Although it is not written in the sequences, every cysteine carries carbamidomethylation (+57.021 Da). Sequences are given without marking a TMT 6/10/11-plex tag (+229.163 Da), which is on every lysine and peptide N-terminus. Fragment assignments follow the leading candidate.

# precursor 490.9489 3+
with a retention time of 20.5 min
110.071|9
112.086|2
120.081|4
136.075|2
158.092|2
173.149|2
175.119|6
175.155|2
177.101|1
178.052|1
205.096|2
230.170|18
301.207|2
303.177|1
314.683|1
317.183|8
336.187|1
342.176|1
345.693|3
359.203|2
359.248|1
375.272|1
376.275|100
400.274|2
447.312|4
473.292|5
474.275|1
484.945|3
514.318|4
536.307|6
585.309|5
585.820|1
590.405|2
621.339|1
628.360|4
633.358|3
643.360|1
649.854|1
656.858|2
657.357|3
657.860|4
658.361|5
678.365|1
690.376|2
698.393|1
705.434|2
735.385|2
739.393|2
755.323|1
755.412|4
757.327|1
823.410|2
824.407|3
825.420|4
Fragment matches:
imm R-NH3: 112.086
y1-NH3: 158.092
y1: 175.119
whole tag: 230.170
b1: 301.207
y3-NH3: 342.176
y3: 359.203
b2: 400.274
p-H2O^3: 484.945
b3: 514.318
y5-NH3: 585.309
y11^2: 585.820
b4: 628.360
y6-NH3: 698.393
b6-NH3: 739.393
y7-NH3: 755.412
Proposed sequence: AVNNAGISRPSR
Confidence: 0.99
Mass error: -1.1 ppm | Cleavages seen: 6 of 11 | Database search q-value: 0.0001 | Source protein: Myomesin 2 (Myom2, Q14BI5)

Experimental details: Derived from Mus musculus. Sample details: strain: C57BL/6N; sex: male and female mixed in TMT set. Digested with trypsin. The instrument was Orbitrap Exploris 240, and the fragmentation method was HCD.